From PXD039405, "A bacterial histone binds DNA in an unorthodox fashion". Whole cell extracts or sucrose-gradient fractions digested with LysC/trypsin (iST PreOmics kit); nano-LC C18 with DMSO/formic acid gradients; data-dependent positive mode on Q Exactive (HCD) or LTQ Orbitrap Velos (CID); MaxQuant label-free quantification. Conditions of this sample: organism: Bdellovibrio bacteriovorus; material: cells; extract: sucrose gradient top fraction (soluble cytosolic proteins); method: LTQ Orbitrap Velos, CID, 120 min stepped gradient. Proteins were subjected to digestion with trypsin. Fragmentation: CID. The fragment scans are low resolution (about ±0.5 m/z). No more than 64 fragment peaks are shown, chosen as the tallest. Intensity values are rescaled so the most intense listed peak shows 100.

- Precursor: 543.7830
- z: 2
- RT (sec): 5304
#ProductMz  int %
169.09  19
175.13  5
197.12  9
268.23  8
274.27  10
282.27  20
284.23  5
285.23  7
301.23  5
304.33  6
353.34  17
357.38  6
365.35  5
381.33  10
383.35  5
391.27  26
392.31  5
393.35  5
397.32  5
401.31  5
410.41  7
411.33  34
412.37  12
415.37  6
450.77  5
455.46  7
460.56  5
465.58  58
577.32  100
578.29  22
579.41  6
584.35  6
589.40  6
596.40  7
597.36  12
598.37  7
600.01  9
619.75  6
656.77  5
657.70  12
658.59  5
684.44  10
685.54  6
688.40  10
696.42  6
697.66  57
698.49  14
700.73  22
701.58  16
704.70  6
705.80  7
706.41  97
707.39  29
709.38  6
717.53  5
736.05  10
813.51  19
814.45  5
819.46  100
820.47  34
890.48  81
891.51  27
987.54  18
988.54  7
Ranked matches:
1) VPALEWSER (0.99)
Chemical formula: C49H75N13O15
Mass error: +0.8 ppm
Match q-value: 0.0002
Source protein: Uncharacterized protein (B9G79_05375, A0A1Z3N6F2)
Taxon: Bdellovibrio bacteriovorus
Precursor neutral mass: 1085.551 Da
Stretches of unproven order: none
Fragment ions:
  169.09 a2
  175.13 y1
  197.12 b2
  268.23 b3
  304.33 y2
  353.34 a4
  381.33 b4
  391.27 y3
  392.31 y3+i
  410.41 y6²⁺
  577.32 y4
  578.29 y4+i
  688.40 y5-H2O
  696.42 b6
  706.41 y5
  707.39 y5+i
  819.46 y6
  820.47 y6+i
  890.48 y7
  891.51 y7+i
  987.54 y8
  988.54 y8+i